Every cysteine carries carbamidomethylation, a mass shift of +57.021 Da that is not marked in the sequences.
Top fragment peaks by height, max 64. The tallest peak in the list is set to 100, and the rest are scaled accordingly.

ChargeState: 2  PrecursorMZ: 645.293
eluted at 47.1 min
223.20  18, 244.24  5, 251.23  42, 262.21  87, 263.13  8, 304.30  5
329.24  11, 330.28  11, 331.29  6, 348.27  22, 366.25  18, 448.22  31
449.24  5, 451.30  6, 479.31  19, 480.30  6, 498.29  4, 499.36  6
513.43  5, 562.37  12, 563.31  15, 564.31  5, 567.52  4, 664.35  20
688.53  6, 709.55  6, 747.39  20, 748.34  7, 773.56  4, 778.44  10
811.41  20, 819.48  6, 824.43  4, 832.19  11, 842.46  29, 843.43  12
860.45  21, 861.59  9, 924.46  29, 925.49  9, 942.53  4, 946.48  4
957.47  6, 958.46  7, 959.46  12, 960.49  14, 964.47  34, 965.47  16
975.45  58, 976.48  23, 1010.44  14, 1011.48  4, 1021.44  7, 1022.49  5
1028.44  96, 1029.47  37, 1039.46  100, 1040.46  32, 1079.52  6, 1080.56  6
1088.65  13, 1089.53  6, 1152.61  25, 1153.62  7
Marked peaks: a2 = 223.20; y2-H2O = 244.24; b2 = 251.23; y2 = 262.21; b3-H2O = 348.27; b3 = 366.25; y4 = 448.22; y4 13C = 449.24; a4 = 451.30; b4 = 479.31; b4 13C = 480.30; y5 = 563.31; y5 13C = 564.31; y6 = 664.35; y7 = 811.41; b7-H2O = 824.43; b7 = 842.46; b7 13C = 843.43; y8 = 924.46; y8 13C = 925.49; b9-H2O = 1010.44; y9-H2O = 1021.44; b9 = 1028.44; b9 13C = 1029.47; y9 = 1039.46; y9 13C = 1040.46; y10 = 1152.61; y10 13C = 1153.62
Putative IDs:
- HLDLM[Oxidation]TDADSR (almost certain, 99%)
PTMs: oxidation on M5
Calculated mass: 1288.5718 Da
Explained intensity: 65%
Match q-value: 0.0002
Source protein: Lysine--tRNA ligase (lysS, Q6MKP9)
Protein positions: 173-183
Residues the ladder does not order: A8-D9, S10-R11

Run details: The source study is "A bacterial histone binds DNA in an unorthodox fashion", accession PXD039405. The sample: organism: Bdellovibrio bacteriovorus; material: cells; extract: sucrose gradient top fraction (soluble cytosolic proteins); method: LTQ Orbitrap Velos, CID, 120 min stepped gradient. Digestion enzyme: trypsin. Precursors were fragmented using CID. Fragment m/z values are accurate only to about 0.5.